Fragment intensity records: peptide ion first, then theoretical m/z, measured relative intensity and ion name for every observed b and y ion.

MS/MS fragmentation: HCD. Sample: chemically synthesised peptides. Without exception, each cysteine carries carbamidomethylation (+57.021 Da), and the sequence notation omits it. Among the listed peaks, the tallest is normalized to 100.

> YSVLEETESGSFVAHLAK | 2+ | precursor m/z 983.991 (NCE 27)
350.17 → 44.5 b3
468.29 → 23.2 y4
539.33 → 20.8 y5
809.41 → 46.6 y15^2
858.94 → 52.3 y16^2
929.52 → 47.8 y9
1016.55 → 93.9 y10
1145.59 → 48.7 y11
1246.64 → 100.0 y12
1375.69 → 57.8 y13
1504.73 → 66.8 y14

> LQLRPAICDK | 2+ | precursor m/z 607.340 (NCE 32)
147.11 → 100.0 y1
242.15 → 30.8 b2
262.14 → 46.8 y2
422.17 → 50.0 y3
486.77 → 9.4 y8^2
511.34 → 35.0 b4
535.25 → 7.8 y4
550.80 → 24.3 y9^2
679.42 → 16.9 b6
703.34 → 36.3 y6
792.51 → 71.9 b7
952.54 → 22.9 b8
972.53 → 33.9 y8
1067.57 → 63.8 b9
1100.59 → 6.7 y9

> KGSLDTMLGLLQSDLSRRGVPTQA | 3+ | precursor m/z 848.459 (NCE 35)
186.12 → 12.0 b2
218.11 → 4.0 y2
273.16 → 5.5 b3
319.16 → 1.5 y3
386.24 → 6.9 b4
416.21 → 13.6 y4
486.27 → 1.5 y9^2
501.27 → 12.6 b5
542.81 → 31.5 y10^2
565.32 → 1.4 b11^2
600.33 → 2.6 y11^2
602.31 → 2.1 b6
643.84 → 1.9 y12^2
707.87 → 3.2 y13^2
728.40 → 2.0 y7
733.35 → 3.9 b7
764.42 → 4.5 y14^2
820.96 → 5.3 y15^2
846.44 → 2.9 b8
849.47 → 100.0 y16^2
903.46 → 2.7 b9
906.01 → 21.0 y17^2
971.53 → 15.4 y18^2
971.54 → 15.4 y9
986.54 → 4.2 b18^2
1015.05 → 1.6 b19^2
1016.54 → 3.1 b10
1022.05 → 38.1 y19^2
1064.58 → 2.0 b20^2
1079.57 → 28.6 y20^2
1084.62 → 3.0 y10
1136.11 → 10.1 y21^2
1179.63 → 16.5 y22^2
1199.65 → 6.5 y11
1208.14 → 48.6 y23^2

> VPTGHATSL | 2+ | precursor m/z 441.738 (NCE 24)
132.10 → 5.0 y1
197.13 → 6.1 b2
219.13 → 11.0 y2
298.18 → 0.6 b3
320.18 → 1.5 y3
332.67 → 3.6 b7^2
343.68 → 0.9 y7^2
376.19 → 4.7 b8^2
391.22 → 0.7 y4
392.20 → 100.0 y8^2
492.26 → 1.3 b5
528.28 → 0.9 y5
563.29 → 2.7 b6
585.30 → 2.0 y6
664.34 → 7.5 b7
686.35 → 16.9 y7
751.37 → 4.6 b8
783.40 → 25.0 y8

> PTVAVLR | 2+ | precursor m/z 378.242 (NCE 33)
175.12 → 24.1 y1
199.11 → 24.8 b2
288.20 → 5.4 y2
298.18 → 2.1 b3
369.21 → 2.6 b4
387.27 → 11.9 y3
458.31 → 50.9 y4
557.38 → 74.5 y5
658.42 → 100.0 y6

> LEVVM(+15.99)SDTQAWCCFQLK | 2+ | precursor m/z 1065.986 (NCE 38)
147.11 → 7.1 y1
243.13 → 100.0 b2
260.20 → 9.1 y2
342.20 → 35.1 b3
388.26 → 6.5 y3
441.27 → 4.7 b4
535.32 → 11.0 y4
695.35 → 16.4 y5
855.39 → 25.6 y6
1041.46 → 16.8 y7
1112.50 → 14.5 y8
1240.56 → 3.3 y9
1341.61 → 4.4 y10
1543.67 → 3.5 y12

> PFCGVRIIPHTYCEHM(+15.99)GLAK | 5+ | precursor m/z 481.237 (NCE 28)
147.11 → 28.1 y1
218.15 → 8.8 y2
245.13 → 12.7 b2
359.18 → 7.0 b6^2
388.26 → 20.0 y4
393.21 → 31.9 b10^3
401.20 → 4.7 y7^2
409.18 → 6.8 y10^3
415.72 → 16.4 b7^2
426.90 → 14.9 b11^3
472.26 → 100.0 b8^2
520.79 → 23.3 b9^2
535.29 → 24.0 y5
562.75 → 17.7 y9^2
589.32 → 16.5 b10^2
613.27 → 36.2 y10^2
623.30 → 14.8 b15^3
666.67 → 15.4 y17^3
730.33 → 7.9 y12^2
961.42 → 5.0 y8